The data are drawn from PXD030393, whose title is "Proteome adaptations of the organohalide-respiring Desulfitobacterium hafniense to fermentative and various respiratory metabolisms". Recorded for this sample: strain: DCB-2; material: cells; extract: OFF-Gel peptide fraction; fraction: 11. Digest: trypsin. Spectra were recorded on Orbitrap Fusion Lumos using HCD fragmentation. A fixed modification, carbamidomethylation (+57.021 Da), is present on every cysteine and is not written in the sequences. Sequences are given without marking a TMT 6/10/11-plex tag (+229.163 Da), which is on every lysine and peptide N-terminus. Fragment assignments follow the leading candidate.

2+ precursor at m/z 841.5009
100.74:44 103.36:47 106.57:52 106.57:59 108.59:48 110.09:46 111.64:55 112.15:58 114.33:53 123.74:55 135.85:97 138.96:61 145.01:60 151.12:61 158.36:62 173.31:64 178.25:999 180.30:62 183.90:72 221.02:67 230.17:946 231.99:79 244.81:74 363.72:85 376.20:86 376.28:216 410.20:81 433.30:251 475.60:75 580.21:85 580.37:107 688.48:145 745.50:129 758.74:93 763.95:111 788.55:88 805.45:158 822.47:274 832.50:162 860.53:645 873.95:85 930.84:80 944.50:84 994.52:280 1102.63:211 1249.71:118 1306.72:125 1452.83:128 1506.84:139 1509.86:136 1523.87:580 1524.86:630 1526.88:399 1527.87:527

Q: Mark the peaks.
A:
* 230.17 = cleaved tag
* 376.28 = y1
* 433.30 = y2
* 580.37 = y3
* 688.48 = b2
* 745.50 = b3
* 805.45 = y5-NH3
* 822.47 = y5
* 832.50 = precursor-H2O++
* 860.53 = b4
* 994.52 = y7
* 1102.63 = b6
* 1249.71 = b7
* 1306.72 = b8

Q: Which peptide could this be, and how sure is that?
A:
1) TKGDQNFGK (prob. 99%)